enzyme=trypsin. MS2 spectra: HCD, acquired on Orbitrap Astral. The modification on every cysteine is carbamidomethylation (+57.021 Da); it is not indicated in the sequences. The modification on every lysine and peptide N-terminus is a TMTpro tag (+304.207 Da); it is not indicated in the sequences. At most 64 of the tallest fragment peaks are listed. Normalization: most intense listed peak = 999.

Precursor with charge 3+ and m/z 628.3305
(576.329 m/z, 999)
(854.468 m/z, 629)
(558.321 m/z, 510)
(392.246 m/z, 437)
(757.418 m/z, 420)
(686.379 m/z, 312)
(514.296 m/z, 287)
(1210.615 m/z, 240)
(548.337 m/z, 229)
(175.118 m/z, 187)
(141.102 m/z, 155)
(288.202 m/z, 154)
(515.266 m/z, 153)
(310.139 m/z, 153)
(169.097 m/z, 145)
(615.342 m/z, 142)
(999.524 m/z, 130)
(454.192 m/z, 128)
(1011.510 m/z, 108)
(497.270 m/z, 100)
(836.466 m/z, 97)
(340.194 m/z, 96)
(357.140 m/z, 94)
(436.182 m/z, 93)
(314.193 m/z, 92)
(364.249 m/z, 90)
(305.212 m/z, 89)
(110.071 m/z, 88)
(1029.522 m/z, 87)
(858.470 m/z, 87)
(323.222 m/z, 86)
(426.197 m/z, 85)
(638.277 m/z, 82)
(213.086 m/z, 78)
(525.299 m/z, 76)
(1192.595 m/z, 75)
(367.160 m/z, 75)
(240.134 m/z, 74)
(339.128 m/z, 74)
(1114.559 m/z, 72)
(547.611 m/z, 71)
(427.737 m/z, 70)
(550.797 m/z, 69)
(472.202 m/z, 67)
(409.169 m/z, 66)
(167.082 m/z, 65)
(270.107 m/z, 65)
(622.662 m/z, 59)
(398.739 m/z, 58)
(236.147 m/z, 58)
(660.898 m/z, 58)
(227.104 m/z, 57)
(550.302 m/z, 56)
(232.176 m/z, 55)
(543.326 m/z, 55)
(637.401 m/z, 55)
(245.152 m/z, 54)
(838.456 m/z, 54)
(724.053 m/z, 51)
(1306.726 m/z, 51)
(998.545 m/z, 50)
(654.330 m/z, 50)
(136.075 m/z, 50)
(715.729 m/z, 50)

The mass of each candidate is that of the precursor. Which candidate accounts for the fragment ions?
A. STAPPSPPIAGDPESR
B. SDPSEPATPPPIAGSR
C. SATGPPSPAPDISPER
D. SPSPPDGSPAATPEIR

D; SPSPPDGSPAATPEIR.

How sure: 99%
Peaks accounted for:
| m/z | ion |
|---|---|
| 141.102 | internal PA-CO |
| 169.097 | internal PA |
| 175.118 | y1 |
| 213.086 | internal PD |
| 240.134 | internal PAA |
| 270.107 | internal PDG |
| 288.202 | y2 |
| 305.212 | cleaved tag |
| 310.139 | internal PPD |
| 357.140 | internal PDGS |
| 364.249 | a1 |
| 367.160 | internal PPDG |
| 392.246 | b1 |
| 427.737 | y8++ |
| 454.192 | internal PPDGS |
| 497.270 | y4-NH3 |
| 514.296 | y4 |
| 548.337 | a3 |
| 558.321 | b3-H2O |
| 576.329 | b3 |
| 615.342 | y5 |
| 654.330 | y13++ |
| 686.379 | y6 |
| 757.418 | y7 |
| 836.466 | y8-H2O |
| 854.468 | y8 |
| 1011.510 | b8-H2O |
| 1029.522 | b8 |
| 1192.595 | y12-H2O |